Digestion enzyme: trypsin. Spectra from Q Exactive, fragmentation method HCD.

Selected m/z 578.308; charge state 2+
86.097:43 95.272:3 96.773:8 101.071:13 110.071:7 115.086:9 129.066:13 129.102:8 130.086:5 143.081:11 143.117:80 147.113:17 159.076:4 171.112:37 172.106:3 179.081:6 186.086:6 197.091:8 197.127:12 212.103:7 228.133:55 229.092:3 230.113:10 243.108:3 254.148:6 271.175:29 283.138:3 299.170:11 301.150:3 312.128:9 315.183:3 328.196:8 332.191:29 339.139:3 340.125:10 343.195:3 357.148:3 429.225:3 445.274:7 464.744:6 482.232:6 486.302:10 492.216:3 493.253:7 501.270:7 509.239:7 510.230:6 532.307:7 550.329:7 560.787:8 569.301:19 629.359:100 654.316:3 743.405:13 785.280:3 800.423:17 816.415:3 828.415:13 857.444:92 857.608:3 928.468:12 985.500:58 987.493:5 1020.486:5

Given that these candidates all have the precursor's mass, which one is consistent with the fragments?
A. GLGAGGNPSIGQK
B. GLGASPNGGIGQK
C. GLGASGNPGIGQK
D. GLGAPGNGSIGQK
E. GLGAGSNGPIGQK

Candidate A. Matches among the b and y ions: 16 for A, 13 for B, 13 for C, 13 for D and 13 for E.

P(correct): 99%
Peak labels:
ion	m/z
y1	147.113
y3	332.191
y4	445.274
y5	532.307
y6	629.359
y6 2+	315.183
y7	743.405
y8	800.423
y9	857.444
y9 2+	429.225
y10 2+	464.744
y11	985.500
y11 2+	493.253
b2	171.112
b3	228.133
b4	299.170
y1-H2O	129.102
y1-NH3	130.086
b7-H2O	509.239
b7-NH3	510.230
a2	143.117
a4	271.175
prec-H2O 2+	569.301
internal GA	129.066
internal GQ	186.086
internal NP	212.103
internal GGN	229.092
internal GAGG	243.108
imm(L/I)	86.097
imm(Q)	101.071